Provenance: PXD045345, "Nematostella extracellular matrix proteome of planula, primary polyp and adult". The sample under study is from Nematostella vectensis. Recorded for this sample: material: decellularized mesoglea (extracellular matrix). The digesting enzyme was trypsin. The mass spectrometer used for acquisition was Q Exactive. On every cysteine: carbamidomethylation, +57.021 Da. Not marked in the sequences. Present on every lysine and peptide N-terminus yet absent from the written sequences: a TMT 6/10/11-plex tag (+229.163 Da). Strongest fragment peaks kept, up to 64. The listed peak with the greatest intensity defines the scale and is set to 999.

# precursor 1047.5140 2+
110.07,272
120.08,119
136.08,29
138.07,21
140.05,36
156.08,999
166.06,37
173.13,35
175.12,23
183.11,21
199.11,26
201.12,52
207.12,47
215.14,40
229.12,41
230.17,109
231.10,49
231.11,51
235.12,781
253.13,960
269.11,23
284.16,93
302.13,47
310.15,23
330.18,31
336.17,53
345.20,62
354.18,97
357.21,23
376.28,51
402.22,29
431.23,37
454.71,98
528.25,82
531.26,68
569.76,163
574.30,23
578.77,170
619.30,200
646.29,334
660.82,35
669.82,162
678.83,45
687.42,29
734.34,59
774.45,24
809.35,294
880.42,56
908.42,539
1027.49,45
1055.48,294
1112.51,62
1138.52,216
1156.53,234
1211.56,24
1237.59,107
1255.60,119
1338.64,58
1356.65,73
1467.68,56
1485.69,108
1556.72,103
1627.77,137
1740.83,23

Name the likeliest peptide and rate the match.
DGEDYVFTVTEAAITPH (0.99)

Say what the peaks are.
[(110.07, "H immonium"), (120.08, "F immonium"), (136.08, "Y immonium"), (138.07, "y1-H2O"), (156.08, "y1"), (173.13, "internal-TV-CO"), (183.11, "internal-TV-H2O"), (199.11, "internal-TP"), (201.12, "internal-TV"), (215.14, "internal-IT"), (230.17, "intact tag"), (231.10, "internal-TE"), (235.12, "y2-H2O"), (253.13, "y2"), (302.13, "internal-TEA"), (336.17, "y3-H2O"), (345.20, "b1"), (354.18, "y3"), (357.21, "internal-AAIT"), (402.22, "b2"), (531.26, "b3"), (646.29, "b4"), (809.35, "b5"), (880.42, "a6"), (908.42, "b6"), (1027.49, "a7"), (1055.48, "b7"), (1138.52, "b8-H2O"), (1156.53, "b8"), (1237.59, "b9-H2O"), (1255.60, "b9"), (1338.64, "b10-H2O"), (1356.65, "b10"), (1467.68, "b11-H2O"), (1485.69, "b11"), (1556.72, "b12"), (1627.77, "b13"), (1740.83, "b14")]

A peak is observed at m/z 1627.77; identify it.
m/z 1627.77 = b13; the first 13 residues (DGEDYVFTVTEAA), charge 1+.